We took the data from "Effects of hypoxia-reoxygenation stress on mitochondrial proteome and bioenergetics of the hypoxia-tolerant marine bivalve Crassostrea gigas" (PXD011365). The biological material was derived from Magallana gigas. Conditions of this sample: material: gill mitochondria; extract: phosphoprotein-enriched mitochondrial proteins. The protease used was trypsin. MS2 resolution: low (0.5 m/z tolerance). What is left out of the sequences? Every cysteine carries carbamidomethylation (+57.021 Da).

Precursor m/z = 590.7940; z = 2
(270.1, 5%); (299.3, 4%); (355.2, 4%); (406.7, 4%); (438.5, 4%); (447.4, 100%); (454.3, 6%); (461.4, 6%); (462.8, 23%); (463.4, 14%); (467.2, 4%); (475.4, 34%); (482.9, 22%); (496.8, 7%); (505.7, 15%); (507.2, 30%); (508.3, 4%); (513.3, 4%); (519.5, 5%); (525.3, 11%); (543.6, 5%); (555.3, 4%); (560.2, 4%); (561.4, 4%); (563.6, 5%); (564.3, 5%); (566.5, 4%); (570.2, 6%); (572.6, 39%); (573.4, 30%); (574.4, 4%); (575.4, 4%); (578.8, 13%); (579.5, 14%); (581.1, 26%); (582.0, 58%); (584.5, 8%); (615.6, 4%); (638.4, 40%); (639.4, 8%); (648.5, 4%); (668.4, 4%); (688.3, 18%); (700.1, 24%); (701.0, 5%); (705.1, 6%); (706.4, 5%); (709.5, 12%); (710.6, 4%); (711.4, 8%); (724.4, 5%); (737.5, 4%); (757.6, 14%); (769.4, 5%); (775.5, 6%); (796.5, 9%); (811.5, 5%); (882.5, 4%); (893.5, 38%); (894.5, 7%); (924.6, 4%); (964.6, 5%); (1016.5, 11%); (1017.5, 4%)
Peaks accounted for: 475.4 (y4) | 638.4 (y5) | 709.5 (y6) | 355.2 (y6 2+) | 796.5 (y7) | 893.5 (y8) | 447.4 (y8 2+) | 964.6 (y9) | 482.9 (y9 2+) | 706.4 (b7) | 270.1 (b3-H2O) | 454.3 (b5-H2O) | 525.3 (b6-H2O) | 688.3 (b7-H2O) | 1016.5 (b10-H2O) | 582.0 (precursor-H2O 2+) | 639.4 (y5 isotope) | 710.6 (y6 isotope) | 894.5 (y8 isotope)
Match: ESAPSAYSQIK
Confidence in the match: high, 99%
PTMs: none; Chemical formula: C51H81N13O19; Calculated mass: 1179.5772 Da; Precursor error: -3.1 ppm; Bonds covered: 6 of 10; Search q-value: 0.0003; Taxon: Magallana gigas; Residues whose order the peaks leave open: E1-S2, S8-K11